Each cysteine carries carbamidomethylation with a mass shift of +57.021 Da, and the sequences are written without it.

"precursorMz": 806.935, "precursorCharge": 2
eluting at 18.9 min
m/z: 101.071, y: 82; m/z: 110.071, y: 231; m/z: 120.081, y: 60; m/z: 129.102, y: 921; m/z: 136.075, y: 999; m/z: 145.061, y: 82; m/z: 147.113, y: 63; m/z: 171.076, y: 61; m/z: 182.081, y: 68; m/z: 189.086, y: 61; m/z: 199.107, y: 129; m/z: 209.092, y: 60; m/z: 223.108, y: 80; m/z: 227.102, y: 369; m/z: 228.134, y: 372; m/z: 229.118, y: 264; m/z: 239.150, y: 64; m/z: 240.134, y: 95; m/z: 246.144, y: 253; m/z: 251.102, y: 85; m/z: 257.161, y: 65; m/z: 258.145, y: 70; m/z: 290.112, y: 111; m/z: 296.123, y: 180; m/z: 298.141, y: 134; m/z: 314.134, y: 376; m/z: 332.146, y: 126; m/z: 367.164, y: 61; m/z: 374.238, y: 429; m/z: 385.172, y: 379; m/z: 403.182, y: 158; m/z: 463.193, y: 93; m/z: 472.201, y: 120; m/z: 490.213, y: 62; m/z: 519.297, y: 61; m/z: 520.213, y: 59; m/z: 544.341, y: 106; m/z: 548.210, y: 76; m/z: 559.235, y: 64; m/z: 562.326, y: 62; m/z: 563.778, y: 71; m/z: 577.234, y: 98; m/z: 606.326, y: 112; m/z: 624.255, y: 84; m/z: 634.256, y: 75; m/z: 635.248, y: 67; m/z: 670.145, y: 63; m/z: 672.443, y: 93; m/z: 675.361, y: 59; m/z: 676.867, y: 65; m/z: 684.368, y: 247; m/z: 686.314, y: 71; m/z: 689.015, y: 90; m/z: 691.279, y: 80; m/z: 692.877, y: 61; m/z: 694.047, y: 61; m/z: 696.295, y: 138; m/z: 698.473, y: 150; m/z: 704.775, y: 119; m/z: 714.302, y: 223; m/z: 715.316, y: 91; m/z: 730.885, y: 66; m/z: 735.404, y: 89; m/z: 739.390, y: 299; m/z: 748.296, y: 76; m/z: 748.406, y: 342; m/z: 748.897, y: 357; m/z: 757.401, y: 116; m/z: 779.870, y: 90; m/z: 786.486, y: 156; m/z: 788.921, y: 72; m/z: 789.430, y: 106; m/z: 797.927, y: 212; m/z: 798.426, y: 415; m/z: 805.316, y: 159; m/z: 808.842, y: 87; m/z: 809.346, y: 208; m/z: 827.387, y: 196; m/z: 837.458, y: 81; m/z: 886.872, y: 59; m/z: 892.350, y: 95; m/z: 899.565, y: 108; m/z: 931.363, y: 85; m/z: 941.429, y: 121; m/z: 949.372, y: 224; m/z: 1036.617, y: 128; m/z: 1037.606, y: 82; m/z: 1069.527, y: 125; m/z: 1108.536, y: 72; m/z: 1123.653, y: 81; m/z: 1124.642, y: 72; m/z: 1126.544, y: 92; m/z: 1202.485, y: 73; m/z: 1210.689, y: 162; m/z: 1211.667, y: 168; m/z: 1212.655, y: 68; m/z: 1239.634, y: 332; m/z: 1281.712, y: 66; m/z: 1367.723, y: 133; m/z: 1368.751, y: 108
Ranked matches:
1. (ac)-TTSASSHLNKGIKQV [0.99]
Mods: acetylation on the N-terminus; Theoretical neutral mass: 1611.8580 Da; Explained intensity: 50%; Residues the ladder does not order: Q14-V15
What each peak is: 246.14 [y2]; 374.24 [y3]; 544.34 [y5]; 672.44 [y6]; 786.49 [y7]; 899.57 [y8]; 1036.62 [y9]; 1123.65 [y10]; 562.33 [y10²⁺]; 1210.69 [y11]; 1281.71 [y12]; 1368.75 [y13]; 735.40 [y14²⁺]; 332.15 [b3]; 403.18 [b4]; 490.21 [b5]; 714.30 [b7]; 827.39 [b8]; 941.43 [b9]; 1069.53 [b10]; 1126.54 [b11]; 563.78 [b11²⁺]; 1239.63 [b12]; 1367.72 [b13]; 684.37 [b13²⁺]; 228.13 [y2-H2O]; 229.12 [y2-NH3]; 227.10 [b2-H2O]; 314.13 [b3-H2O]; 385.17 [b4-H2O]; 472.20 [b5-H2O]; 559.24 [b6-H2O]; 696.30 [b7-H2O]; 1108.54 [b11-H2O]; 675.36 [b13-H2O²⁺]; 739.39 [b14-H2O²⁺]; 686.31 [a7]; 797.93 [prec-H2O²⁺]; 798.43 [prec-NH3²⁺]; 171.08 [int TS-H2O]; 189.09 [int TS]; 257.16 [int KQ]; 101.07 [Q immonium]; 110.07 [H immonium]

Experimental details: The biological source of the sample is Homo sapiens. Peptides were fragmented with HCD.